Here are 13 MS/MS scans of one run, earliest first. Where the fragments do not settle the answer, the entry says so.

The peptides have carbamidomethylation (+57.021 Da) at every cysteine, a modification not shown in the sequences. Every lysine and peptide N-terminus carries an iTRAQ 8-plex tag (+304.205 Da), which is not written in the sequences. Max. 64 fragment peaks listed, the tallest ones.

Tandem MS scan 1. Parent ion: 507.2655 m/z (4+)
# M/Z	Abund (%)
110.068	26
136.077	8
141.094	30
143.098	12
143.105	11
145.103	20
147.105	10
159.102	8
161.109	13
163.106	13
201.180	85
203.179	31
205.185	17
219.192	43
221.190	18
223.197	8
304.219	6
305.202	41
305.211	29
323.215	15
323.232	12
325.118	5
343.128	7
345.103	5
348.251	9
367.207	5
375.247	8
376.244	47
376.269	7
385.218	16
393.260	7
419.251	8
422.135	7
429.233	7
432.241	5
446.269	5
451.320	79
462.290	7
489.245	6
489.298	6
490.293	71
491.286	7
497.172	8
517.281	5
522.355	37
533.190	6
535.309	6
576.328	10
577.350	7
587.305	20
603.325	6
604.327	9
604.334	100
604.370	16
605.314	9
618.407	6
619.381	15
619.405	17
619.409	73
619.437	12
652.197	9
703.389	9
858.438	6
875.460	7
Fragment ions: [(604.334, "b3"), (451.320, "y1"), (619.409, "y3"), (490.293, "b2"), (376.244, "b1"), (522.355, "y2"), (305.211, "intact tag"), (587.305, "b3-NH3"), (348.251, "a1"), (875.460, "b6"), (345.103, "internal-NDD")]
Best candidate: ANNVGDSTNDDPAK
Chance of being right: 99%
Close rivals: n/a
Formula: C69[13C]14H136N24[15N]2O32
Observed mass: 2025.033 Da
Stretches of unproven order: V4-D6, S7-D11

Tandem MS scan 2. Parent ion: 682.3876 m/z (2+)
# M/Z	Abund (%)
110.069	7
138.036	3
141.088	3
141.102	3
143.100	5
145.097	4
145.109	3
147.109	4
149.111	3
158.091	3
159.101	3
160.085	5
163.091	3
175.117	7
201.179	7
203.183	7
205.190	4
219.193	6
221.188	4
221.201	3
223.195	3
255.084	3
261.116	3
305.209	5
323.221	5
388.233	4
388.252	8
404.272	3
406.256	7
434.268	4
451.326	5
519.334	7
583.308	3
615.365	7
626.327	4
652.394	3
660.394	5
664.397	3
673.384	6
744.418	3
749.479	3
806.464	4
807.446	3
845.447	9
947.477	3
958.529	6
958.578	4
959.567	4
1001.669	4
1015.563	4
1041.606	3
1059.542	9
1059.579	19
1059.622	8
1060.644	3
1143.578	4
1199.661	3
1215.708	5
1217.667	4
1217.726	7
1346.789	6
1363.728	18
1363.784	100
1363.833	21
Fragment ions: [(1363.784, "parent"), (845.447, "y9"), (175.117, "y1"), (615.365, "y7"), (406.256, "b1"), (673.384, "parent-H2O^2"), (958.529, "y10"), (806.464, "b5"), (388.233, "y4"), (158.091, "y1-NH3")]
Best candidate: TITEGVAAAAR
Chance of being right: 90%
Close rivals: n/a
Formula: C51[13C]7H102N17[15N]O19
Organism: Arachis hypogaea
Observed mass: 1362.761 Da
Stretches of unproven order: T3-E4, V6-A7

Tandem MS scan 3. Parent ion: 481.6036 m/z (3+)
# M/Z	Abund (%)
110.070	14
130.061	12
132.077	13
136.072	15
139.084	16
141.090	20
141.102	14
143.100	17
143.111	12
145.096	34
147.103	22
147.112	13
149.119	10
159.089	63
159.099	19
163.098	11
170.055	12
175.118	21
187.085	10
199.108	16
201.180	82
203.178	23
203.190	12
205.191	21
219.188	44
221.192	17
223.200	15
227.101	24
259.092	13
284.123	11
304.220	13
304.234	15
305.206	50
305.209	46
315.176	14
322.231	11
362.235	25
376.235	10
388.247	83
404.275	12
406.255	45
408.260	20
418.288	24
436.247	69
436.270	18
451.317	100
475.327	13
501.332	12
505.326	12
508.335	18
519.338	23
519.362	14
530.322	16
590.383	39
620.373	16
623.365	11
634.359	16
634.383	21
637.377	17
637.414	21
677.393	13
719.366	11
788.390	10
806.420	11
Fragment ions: [(451.317, "y1"), (436.247, "b1"), (408.260, "a1"), (634.359, "a3"), (620.373, "y2-NH3"), (719.366, "b4"), (788.390, "b5-H2O")]
Best candidate: MPEGSWK
Chance of being right: 70%
Close rivals: n/a
Observed mass: 1441.789 Da

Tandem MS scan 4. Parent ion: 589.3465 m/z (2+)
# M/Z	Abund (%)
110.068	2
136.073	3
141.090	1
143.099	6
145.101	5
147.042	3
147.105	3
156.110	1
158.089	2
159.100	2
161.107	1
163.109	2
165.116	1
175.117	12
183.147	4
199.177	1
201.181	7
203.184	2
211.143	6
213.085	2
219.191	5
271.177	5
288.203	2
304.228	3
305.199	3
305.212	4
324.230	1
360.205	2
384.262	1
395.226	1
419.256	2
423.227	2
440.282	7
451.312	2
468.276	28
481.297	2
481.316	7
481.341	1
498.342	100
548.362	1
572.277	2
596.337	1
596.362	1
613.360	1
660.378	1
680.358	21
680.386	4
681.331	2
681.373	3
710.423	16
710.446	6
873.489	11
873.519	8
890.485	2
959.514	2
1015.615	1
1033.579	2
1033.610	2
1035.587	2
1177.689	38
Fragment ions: [(498.342, "y4"), (1177.689, "parent"), (468.276, "b1"), (680.358, "b3"), (710.423, "y6"), (175.117, "y1"), (440.282, "a1"), (481.316, "y4-NH3"), (211.143, "internal-PL"), (271.177, "y2-NH3"), (183.147, "internal-PL-CO"), (305.212, "intact tag"), (423.227, "internal-PDPL"), (213.085, "internal-PD"), (288.203, "y2"), (890.485, "b5"), (384.262, "y3-NH3"), (324.230, "internal-PLI"), (596.337, "y5-NH3"), (613.360, "y5")]
Best candidate: YPDPLIR
Chance of being right: 99%
Close rivals: n/a
Formula: C48[13C]7H88N13[15N]O14
Observed mass: 1176.678 Da
Stretches of unproven order: P4-L5

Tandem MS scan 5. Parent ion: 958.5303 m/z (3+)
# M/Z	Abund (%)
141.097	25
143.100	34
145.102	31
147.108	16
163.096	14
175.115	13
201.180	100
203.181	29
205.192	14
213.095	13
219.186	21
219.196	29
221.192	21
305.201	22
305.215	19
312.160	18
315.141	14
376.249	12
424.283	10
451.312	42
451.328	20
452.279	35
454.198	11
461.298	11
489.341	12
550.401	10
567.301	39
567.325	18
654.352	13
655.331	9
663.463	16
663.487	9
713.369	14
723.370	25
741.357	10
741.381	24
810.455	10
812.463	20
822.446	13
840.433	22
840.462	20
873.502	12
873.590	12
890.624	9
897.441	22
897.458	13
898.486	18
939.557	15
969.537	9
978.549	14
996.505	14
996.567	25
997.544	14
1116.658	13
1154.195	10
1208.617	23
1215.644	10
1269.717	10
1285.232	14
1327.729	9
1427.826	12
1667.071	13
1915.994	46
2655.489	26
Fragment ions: [(451.312, "y1"), (567.301, "b2"), (452.279, "b1"), (723.370, "b4-H2O"), (741.381, "b4"), (1208.617, "b9"), (840.433, "b5"), (663.463, "y3"), (939.557, "y11^2"), (713.369, "a4"), (654.352, "b3"), (897.458, "b6"), (1116.658, "y7-H2O"), (822.446, "b5-H2O"), (1154.195, "y16^2"), (424.283, "a1")]
Best candidate: FDSSVGVPDVKEDQVLVK
Chance of being right: 99%
Close rivals: n/a
Formula: C108[13C]21H213N30[15N]3O39
Observed mass: 2872.569 Da
Stretches of unproven order: P8-D9, V10-V15, L16-V17

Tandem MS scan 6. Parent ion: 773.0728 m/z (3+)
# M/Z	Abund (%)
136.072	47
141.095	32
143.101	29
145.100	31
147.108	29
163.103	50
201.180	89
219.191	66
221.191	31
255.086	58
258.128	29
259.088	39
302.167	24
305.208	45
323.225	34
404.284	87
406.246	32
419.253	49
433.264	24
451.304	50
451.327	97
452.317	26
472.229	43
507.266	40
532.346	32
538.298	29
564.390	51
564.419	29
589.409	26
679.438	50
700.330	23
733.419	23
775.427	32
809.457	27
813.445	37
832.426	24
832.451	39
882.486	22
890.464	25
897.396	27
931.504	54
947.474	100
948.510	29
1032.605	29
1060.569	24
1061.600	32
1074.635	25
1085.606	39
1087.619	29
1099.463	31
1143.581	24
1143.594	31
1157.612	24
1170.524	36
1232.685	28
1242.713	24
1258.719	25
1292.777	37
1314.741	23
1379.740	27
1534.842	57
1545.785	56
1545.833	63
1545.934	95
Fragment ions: [(947.474, "b7"), (451.327, "y1"), (404.284, "b1"), (679.438, "y3"), (1085.606, "y6"), (532.346, "b3"), (775.427, "b5"), (1143.594, "b9-H2O"), (1379.740, "b11"), (890.464, "b6"), (1060.569, "b8")]
Best candidate: VAGNEDGITAFQMDIK
Chance of being right: 99%
Close rivals: n/a
Formula: C87[13C]14H165N25[15N]2O32S
Observed mass: 2316.197 Da
Stretches of unproven order: A2-G3, N4-E5, T9-A10, Q12-M13, D14-I15

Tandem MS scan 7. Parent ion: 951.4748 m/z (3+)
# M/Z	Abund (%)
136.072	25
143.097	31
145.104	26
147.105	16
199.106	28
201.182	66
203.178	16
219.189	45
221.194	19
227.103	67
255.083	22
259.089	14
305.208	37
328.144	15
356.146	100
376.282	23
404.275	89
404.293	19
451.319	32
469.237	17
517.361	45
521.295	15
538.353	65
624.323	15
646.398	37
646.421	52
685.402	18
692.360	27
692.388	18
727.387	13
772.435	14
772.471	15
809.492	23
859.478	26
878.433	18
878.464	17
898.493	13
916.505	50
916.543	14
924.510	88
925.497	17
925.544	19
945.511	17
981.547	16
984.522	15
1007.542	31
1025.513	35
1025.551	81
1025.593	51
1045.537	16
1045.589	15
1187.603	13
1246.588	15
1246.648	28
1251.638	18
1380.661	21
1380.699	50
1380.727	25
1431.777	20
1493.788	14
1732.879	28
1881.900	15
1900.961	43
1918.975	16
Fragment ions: [(356.146, "internal-PEE"), (404.275, "b1"), (924.510, "b5"), (1025.551, "b6"), (538.353, "y2"), (916.505, "y6"), (1380.699, "b9"), (517.361, "b2"), (646.398, "b3"), (451.319, "y1"), (1007.542, "b6-H2O"), (859.478, "y5"), (376.282, "a1"), (1251.638, "b8"), (1918.975, "b14-H2O"), (1045.537, "y7"), (1493.788, "b10"), (898.493, "y6-H2O")]
Best candidate: VLEYDTPEELLSNEGSSFSK
Chance of being right: 99%
Close rivals: n/a
Formula: C112[13C]14H198N28[15N]2O44
Observed mass: 2851.403 Da
Stretches of unproven order: Y4-D5, P7-E8, L11-N13, S16-F18

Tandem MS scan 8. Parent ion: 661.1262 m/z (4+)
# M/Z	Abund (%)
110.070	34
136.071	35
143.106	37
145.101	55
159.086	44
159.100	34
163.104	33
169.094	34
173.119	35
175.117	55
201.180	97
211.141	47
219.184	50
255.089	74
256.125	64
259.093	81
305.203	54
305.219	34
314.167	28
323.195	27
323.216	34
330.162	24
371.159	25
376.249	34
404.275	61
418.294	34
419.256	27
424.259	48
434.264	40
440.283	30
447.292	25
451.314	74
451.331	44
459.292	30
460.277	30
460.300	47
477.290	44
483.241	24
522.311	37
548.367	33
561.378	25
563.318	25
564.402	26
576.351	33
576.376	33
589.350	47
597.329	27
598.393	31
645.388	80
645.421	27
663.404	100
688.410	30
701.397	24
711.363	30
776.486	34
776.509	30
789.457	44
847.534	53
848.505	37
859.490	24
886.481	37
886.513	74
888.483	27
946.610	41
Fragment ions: [(663.404, "b4"), (645.388, "b4-H2O"), (886.513, "y8"), (175.117, "y1"), (847.534, "b6"), (460.300, "y4"), (789.457, "y7"), (477.290, "b2"), (946.610, "b7"), (376.249, "b1"), (776.486, "b5"), (548.367, "a3"), (576.376, "b3"), (688.410, "y6"), (459.292, "b2-H2O"), (597.329, "internal-PASIID")]
Best candidate: ATVSIAVPASIIDNVPTLDLATR
Chance of being right: 90%
Close rivals: n/a
Formula: C110[13C]7H201N30[15N]O37
Observed mass: 2640.476 Da
Stretches of unproven order: P8-V15, L18-D19, L20-T22

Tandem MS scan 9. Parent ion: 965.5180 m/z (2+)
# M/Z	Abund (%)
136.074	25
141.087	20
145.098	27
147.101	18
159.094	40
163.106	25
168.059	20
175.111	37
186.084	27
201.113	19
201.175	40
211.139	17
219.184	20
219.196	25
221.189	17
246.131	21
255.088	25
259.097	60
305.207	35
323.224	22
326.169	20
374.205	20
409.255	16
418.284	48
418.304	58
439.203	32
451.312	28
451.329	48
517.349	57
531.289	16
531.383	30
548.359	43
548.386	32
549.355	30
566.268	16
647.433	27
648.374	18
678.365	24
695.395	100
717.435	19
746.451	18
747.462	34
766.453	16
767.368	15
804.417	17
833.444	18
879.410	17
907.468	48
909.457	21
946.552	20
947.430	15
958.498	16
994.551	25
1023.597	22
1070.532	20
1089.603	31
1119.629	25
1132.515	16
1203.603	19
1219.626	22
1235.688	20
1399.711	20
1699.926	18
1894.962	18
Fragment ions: [(695.395, "y5"), (418.304, "b1"), (907.468, "y7"), (747.462, "b4"), (531.383, "b2"), (136.074, "imm. Y"), (678.365, "y5-NH3"), (1023.597, "b6"), (1070.532, "y8"), (1399.711, "y11"), (1235.688, "b8"), (531.289, "y4-NH3")]
Best candidate: ILSELYPDFPIYR
Chance of being right: 99%
Close rivals: n/a
Formula: C86[13C]7H140N19[15N]O24
Observed mass: 1929.021 Da
Stretches of unproven order: S3-E4, P7-D8, F9-R13

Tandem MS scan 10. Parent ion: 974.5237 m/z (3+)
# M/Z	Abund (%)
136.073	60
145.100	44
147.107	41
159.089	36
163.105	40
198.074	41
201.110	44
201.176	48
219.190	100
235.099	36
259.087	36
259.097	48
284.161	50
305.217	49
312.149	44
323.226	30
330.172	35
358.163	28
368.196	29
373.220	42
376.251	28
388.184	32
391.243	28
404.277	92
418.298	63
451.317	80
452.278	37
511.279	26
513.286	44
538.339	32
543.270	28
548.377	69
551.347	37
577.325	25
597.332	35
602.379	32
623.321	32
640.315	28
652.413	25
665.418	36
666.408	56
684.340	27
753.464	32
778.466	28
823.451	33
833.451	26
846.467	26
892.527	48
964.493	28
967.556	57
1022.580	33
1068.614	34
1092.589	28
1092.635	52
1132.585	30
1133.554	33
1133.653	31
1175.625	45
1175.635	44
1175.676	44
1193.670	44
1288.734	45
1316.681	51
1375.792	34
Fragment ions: [(404.277, "b1"), (451.317, "y1"), (136.073, "imm. Y"), (892.527, "b5"), (1288.734, "b9-H2O"), (1175.635, "b8-H2O"), (1193.670, "b8"), (551.347, "b2"), (1092.589, "b7"), (778.466, "b4")]
Best candidate: VFNINEATLSLALYTDVTNSK
Chance of being right: 90%
Close rivals: n/a
Formula: C117[13C]14H213N31[15N]2O41
Organism: Arachis hypogaea
Observed mass: 2920.549 Da
Stretches of unproven order: N3-I4, E6-A7, L9-S20

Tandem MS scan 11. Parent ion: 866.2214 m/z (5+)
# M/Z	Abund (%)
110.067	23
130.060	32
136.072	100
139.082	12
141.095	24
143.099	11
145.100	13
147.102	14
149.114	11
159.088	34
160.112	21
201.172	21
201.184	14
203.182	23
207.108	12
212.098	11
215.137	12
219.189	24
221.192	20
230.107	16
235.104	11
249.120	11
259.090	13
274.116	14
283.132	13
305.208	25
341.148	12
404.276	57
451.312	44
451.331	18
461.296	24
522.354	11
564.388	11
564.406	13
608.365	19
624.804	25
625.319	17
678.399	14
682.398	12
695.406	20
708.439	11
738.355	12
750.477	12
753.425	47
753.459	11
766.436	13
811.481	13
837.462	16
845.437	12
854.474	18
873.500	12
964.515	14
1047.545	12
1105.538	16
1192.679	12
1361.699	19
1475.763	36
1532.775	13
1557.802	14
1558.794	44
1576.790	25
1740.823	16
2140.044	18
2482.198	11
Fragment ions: [(1558.794, "b11-H2O"), (451.312, "y1"), (1475.763, "b10"), (1576.790, "b11"), (624.804, "b8^2"), (1361.699, "b9"), (1740.823, "y13"), (845.437, "b12^2"), (1047.545, "y7"), (682.398, "b3")]
Best candidate: TLYQHADDLNTLISAAITNQVTCLDGFSHDAADK
Chance of being right: 90%
Close rivals: n/a
Formula: C173[13C]14H296N50[15N]2O63S
Observed mass: 4326.071 Da
Stretches of unproven order: T1-Y3, Q4-D8, I13-V21, T22-F27, S28-D33

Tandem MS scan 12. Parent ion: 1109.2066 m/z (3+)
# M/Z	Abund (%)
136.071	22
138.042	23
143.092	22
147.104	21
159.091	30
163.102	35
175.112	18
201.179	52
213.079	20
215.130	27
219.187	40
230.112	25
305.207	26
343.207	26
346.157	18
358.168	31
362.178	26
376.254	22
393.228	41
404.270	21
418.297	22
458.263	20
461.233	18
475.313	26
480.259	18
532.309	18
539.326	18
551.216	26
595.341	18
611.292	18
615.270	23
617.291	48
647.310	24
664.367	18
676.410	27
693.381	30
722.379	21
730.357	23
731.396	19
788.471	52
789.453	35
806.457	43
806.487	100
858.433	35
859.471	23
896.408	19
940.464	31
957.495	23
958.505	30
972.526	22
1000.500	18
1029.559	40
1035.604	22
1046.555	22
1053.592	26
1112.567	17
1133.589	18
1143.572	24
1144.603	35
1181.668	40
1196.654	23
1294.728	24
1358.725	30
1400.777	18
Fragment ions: [(806.487, "b5"), (788.471, "b5-H2O"), (617.291, "y5"), (858.433, "y7"), (940.464, "y8-NH3"), (693.381, "b4"), (159.091, "imm. W"), (343.207, "y3"), (475.313, "b2"), (1143.572, "y9"), (730.357, "y6"), (957.495, "y8"), (1133.589, "b8")]
Best candidate: GLMSIPDDGTTASDFIEQWVQICNPAR
Chance of being right: 90%
Close rivals: n/a
Formula: C137[13C]7H225N38[15N]O47S2
Observed mass: 3324.598 Da
Stretches of unproven order: G1-L2, M3-S4, P6-D8, G9-Q18, C23-N24, P25-R27

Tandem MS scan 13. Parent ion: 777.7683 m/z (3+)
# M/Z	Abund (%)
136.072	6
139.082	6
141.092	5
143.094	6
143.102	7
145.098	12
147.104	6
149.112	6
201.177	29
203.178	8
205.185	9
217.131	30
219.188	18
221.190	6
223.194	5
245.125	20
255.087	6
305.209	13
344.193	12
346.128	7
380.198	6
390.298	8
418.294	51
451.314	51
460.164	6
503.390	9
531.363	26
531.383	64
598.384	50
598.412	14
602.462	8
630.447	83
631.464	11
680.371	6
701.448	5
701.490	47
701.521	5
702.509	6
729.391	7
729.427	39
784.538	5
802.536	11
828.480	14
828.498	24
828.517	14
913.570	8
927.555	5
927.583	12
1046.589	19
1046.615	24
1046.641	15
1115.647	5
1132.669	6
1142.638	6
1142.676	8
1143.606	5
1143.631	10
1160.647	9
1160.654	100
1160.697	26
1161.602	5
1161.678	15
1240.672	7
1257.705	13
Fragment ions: [(630.447, "b3"), (531.383, "b2"), (451.314, "y1"), (418.294, "b1"), (598.384, "y2"), (701.490, "b4"), (729.427, "y3"), (828.498, "y4"), (1046.615, "b7"), (1257.705, "b9"), (802.536, "b5"), (1143.631, "b8-NH3"), (1160.647, "b8"), (503.390, "a2"), (602.462, "a3"), (390.298, "a1"), (913.570, "b6-H2O"), (1240.672, "b9-NH3"), (346.128, "internal-TED"), (1142.638, "b8-H2O"), (927.555, "y5"), (784.538, "b5-H2O")]
Best candidate: LLVATEDNPFVVMFK
Chance of being right: 99%
Close rivals: n/a
Formula: C95[13C]14H175N23[15N]2O28S
Observed mass: 2330.283 Da
Stretches of unproven order: E6-D7

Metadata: The sample analysed here came from Arachis hypogaea. Enzyme: trypsin. The experiment used TripleTOF 5600 as its mass spectrometer.